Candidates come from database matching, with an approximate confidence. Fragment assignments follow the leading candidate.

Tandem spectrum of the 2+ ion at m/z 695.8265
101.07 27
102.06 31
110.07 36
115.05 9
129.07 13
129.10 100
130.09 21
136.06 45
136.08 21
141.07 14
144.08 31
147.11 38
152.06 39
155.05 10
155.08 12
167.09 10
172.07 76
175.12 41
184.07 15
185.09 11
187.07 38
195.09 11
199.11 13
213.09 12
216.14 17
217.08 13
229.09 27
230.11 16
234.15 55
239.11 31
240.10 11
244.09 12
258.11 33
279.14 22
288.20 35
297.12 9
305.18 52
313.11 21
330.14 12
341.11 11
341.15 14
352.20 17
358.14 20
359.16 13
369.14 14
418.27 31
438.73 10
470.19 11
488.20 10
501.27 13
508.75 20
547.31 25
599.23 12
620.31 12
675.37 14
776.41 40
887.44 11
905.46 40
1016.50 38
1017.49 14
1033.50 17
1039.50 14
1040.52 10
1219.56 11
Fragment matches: imm(Q) at 101.07, imm(E) at 102.06, b1 at 115.05, y1-18 at 129.10, y1-17 at 130.09, a2 at 144.08, y1 at 147.11, b2 at 172.07, y2-18 at 216.14, b3 at 229.09, y2 at 234.15, int(GGE) at 244.09, y3 at 305.18, a4 at 330.14, int(QET-18) at 341.15, b4 at 358.14, int(QET) at 359.16, y4 at 418.27, int(EQET) at 488.20, y9-17^2+ at 508.75, y5 at 547.31, y6 at 675.37, y7 at 776.41, y8-18 at 887.44, y8 at 905.46, y9-17 at 1016.50, y9 at 1033.50, y11 at 1219.56
Leading candidate: (cam)-GGGEQETQELASK - 80%; or GGGE(cam)QETQELASK - 5%
The peaks do not settle the modification site.
Taxon: Homo sapiens

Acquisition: Species listed for the study: Escherichia coli and Homo sapiens. Sample conditions: strain: HEK-293; material: cells; method: Q Exactive, data-dependent HCD, unlabeled. Protease: trypsin. The method of fragmentation was HCD.